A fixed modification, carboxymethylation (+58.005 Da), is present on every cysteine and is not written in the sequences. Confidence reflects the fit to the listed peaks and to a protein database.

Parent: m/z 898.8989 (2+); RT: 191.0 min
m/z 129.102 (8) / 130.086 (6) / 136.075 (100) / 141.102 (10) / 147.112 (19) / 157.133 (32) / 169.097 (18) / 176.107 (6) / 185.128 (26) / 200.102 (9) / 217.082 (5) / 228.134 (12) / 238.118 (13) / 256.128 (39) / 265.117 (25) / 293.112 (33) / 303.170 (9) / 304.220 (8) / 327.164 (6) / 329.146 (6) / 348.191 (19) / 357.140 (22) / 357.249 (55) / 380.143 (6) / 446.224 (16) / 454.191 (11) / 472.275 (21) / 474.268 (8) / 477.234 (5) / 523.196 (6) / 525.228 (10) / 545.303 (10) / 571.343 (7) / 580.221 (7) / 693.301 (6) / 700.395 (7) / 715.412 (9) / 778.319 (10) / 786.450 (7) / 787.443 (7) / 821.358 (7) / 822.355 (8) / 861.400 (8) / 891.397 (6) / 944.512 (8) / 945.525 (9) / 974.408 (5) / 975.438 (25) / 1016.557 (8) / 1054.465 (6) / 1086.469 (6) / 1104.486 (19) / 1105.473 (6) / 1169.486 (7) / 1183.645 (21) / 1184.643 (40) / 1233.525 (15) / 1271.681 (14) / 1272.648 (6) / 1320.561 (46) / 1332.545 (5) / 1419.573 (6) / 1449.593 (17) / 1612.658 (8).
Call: ALYESEENCEVDPIK
P(correct): 99%
Elemental formula: C76H117N17O31S; Precursor error: +0.6 ppm; Intensity explained: 56%; Measured neutral mass: 1795.783 Da; Stretches of unproven order: A1-L2, C9-E10, P13-I14
Assignments:
136.075,immonium Y
357.249,y3
1320.561,y11
293.112,internal YE
157.133,a2
185.128,b2
265.117,internal YE-CO
975.438,y8
472.275,y4
147.112,y1
1104.486,y9
348.191,b3
1449.593,y12
1233.525,y10
861.400,y7
129.102,y1-H2O
1612.658,y13
822.355,b7
571.343,y5
380.143,internal YES
1086.469,y9-H2O
130.086,y1-NH3
693.301,b6
217.082,internal ES
477.234,b4

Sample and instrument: The study's record names Callithrix jacchus and Mus musculus. Sample details: health: normal; time: adult; extract: postsynaptic density fraction. For digestion, trypsin was used. Fragmentation was carried out by HCD, with Q Exactive HF-X as the instrument.